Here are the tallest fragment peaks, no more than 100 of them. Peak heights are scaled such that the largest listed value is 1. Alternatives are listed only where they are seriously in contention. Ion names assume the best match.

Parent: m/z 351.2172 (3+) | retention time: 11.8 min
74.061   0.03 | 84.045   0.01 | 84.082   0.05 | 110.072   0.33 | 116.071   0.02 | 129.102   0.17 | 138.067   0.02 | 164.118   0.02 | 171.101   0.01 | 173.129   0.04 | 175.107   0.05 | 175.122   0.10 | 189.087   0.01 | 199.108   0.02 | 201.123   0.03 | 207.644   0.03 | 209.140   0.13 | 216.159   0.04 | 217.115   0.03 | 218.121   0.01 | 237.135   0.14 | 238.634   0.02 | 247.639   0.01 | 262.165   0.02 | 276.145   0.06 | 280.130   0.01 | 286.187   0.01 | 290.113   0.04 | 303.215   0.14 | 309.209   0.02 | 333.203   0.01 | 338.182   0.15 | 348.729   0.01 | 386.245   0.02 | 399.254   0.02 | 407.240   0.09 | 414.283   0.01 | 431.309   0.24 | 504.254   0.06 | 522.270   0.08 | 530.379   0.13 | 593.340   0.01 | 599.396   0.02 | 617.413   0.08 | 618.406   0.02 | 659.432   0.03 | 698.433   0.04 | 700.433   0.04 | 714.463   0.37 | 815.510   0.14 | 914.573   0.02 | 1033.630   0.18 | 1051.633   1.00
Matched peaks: y1 +R at 175.12 | y2 +K at 303.22 | y3 +K at 431.31 | y3++ at 216.16 | y4 +V at 530.38 | y5 +S at 617.41 | y5++ at 309.21 | y6 +P at 714.46 | y7 +T at 815.51 | y8 +V at 914.57 | b2 +HV at 237.14 | b3 +T at 338.18 | b4++ +P at 218.12 | b5 +S at 522.27 | y2-NH3 at 286.19 | y3-NH3 at 414.28 | y3-NH3++ at 207.64 | y5-H2O at 599.40 | y6-H2O++ at 348.73 | y7-H2O++ at 399.25 | b5-H2O at 504.25 | a2 at 209.14 | precursor at 1051.63 | internal-VT-CO at 173.13 | internal-TP at 199.11 | internal-VT at 201.12 | imm(T) at 74.06 | imm(K-NH3) at 84.08 | imm(H) at 110.07
Candidates:
1. HVTPSVKKR | 99%
PTMs: none
Formula: C46H82N16O12
Mass error: -0.0 ppm
Explained intensity: 78%
Source protein: C-Jun-amino-terminal kinase-interacting protein 4 (SPAG9, O60271)
Position in protein: 584-592
Taxon: Homo sapiens

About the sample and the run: This sample is of Homo sapiens origin. No digest: the peptides were measured without adding a protease. Instrument = orbitrap.